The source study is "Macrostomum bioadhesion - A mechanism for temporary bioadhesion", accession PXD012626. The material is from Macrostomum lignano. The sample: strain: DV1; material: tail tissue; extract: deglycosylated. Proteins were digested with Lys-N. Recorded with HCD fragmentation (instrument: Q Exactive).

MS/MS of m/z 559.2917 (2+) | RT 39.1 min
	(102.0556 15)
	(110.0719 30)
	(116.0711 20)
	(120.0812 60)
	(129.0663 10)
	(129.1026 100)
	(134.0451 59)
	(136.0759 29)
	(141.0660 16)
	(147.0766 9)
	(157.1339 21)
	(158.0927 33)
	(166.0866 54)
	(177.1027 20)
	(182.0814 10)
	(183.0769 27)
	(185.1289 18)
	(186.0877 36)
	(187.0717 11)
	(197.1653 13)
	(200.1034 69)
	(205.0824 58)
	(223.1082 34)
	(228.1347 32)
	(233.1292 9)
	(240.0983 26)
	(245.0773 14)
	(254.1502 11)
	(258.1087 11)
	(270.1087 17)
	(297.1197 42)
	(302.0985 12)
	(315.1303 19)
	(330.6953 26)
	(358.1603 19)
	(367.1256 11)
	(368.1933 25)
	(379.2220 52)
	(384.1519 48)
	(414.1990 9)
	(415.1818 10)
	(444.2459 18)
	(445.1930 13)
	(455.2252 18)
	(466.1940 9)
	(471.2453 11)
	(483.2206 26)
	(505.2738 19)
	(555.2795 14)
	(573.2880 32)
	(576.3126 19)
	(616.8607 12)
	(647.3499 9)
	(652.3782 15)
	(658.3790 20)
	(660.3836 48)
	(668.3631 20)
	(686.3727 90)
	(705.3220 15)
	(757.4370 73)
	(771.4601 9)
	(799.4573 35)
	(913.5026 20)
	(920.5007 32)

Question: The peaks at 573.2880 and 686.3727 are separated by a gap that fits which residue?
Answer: For a gap of 113.0847, the match is leucine or isoleucine (L/I), with residue mass 113.0841.

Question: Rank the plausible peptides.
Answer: KSLDEILNAD (confidence 0.99)

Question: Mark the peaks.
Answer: 686.3727 b6, 134.0451 y1, 205.0824 y2, 799.4573 b7, 573.2880 b5, 658.3790 a6, 668.3631 b6-H2O, 913.5026 b8, 358.1603 internal LDE, 444.2459 b4, 102.0556 imm(E), 555.2795 b5-H2O, 445.1930 internal SLDE, 302.0985 y3-NH3, 471.2453 internal LDEI, 187.0717 y2-H2O, 415.1818 y4-NH3, 414.1990 y4-H2O, 771.4601 a7

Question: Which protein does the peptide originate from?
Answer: Transmembrane protein (A0A1I8JL64), residues 23 to 32; the same sequence is also encoded elsewhere (other genes: 4).

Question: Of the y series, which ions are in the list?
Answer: y1 and y2.

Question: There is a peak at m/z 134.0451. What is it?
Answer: m/z: 134.0451 | Ion: y1 | Description: the last residue (D), charge 1+